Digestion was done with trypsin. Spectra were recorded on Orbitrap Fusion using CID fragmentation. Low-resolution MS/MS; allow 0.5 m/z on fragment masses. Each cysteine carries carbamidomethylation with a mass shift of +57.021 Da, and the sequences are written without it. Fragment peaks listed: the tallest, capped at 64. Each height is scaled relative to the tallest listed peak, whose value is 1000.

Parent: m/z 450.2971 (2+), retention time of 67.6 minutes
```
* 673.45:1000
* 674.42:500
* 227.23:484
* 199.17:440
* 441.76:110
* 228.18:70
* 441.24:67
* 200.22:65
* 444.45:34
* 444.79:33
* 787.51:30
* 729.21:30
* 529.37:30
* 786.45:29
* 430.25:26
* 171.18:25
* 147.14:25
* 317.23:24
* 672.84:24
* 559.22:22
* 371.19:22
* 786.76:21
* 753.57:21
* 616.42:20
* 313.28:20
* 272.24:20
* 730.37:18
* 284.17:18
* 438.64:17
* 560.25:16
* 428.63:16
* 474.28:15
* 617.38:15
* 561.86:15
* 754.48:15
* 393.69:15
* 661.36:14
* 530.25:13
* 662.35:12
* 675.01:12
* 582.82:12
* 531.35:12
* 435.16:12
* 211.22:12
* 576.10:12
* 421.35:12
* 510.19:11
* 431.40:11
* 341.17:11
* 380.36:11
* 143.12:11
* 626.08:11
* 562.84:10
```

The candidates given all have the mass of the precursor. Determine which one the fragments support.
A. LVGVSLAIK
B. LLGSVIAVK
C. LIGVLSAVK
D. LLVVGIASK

The answer is LLGSVIAVK, option B. b and y ions that find a matching peak: 6 for A, 12 for B, 9 for C and 6 for D.

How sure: 99%
Annotation: 673.45 y7 | 674.42 y7 13C | 227.23 b2 | 199.17 a2 | 441.24 parent-18^2 | 529.37 y5 | 786.45 y8 | 430.25 y4 | 147.14 y1 | 317.23 y3 | 371.19 b4 | 753.57 b8 | 616.42 y6 | 530.25 y5 13C